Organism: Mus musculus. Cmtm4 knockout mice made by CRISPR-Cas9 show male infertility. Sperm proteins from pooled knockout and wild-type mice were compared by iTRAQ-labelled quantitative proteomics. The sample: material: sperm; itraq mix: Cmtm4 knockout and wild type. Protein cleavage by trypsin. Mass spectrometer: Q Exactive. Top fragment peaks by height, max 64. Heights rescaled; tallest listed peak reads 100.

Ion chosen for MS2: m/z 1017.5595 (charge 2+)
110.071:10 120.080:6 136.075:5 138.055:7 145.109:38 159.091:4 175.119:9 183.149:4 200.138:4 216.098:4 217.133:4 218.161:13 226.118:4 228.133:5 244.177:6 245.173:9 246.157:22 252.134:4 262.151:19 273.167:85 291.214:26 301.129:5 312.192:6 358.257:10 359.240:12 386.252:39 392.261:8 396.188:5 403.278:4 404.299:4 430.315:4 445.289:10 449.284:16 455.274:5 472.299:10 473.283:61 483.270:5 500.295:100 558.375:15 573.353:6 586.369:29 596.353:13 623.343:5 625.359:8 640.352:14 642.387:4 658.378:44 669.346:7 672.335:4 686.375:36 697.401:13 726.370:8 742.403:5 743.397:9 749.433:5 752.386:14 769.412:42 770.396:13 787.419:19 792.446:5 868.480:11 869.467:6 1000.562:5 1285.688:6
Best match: (itraq4)-TINLYPLTNYTFGTK(itraq4)
Match probability: 99%
Modified residues: an iTRAQ 4-plex tag on the N-terminus and an iTRAQ 4-plex tag on K15
Calculated mass: 2033.1077 Da
Mass error: -1.6 ppm
Matched intensity: 33%
Backbone bonds with an ion: 10 of 14
Source protein: Cleavage and polyadenylation specificity factor subunit 5 (Nudt21, Q9CQF3)
Organism: Mus musculus
Measured neutral mass: 2033.104 Da
Residues the ladder does not order: P6-Y10
Interpreted peaks:
110.071 10 unknown
120.080 6 immonium F
136.075 5 immonium Y
138.055 7 unknown
145.109 38 whole tag
159.091 4 unknown
175.119 9 unknown
183.149 4 unknown
200.138 4 unknown
216.098 4 unknown
217.133 4 unknown
218.161 13 a1
226.118 4 unknown
228.133 5 unknown
244.177 6 unknown
245.173 9 unknown
246.157 22 b1
252.134 4 unknown
262.151 19 unknown
273.167 85 unknown
291.214 26 y1
301.129 5 unknown
312.192 6 int PLT
358.257 10 unknown
359.240 12 b2
386.252 39 unknown
392.261 8 y2
396.188 5 unknown
403.278 4 unknown
404.299 4 unknown
430.315 4 unknown
445.289 10 a3
449.284 16 y3
455.274 5 b3-H2O
472.299 10 unknown
473.283 61 b3
483.270 5 unknown
500.295 100 unknown
558.375 15 a4
573.353 6 unknown
586.369 29 b4
596.353 13 y4
623.343 5 unknown
625.359 8 unknown
640.352 14 unknown
642.387 4 unknown
658.378 44 unknown
669.346 7 unknown
672.335 4 unknown
686.375 36 unknown
697.401 13 y5
726.370 8 unknown
742.403 5 unknown
743.397 9 unknown
749.433 5 b5
752.386 14 unknown
769.412 42 unknown
770.396 13 unknown
787.419 19 unknown
792.446 5 unknown
868.480 11 unknown
869.467 6 unknown
1000.562 5 unknown
1285.688 6 y10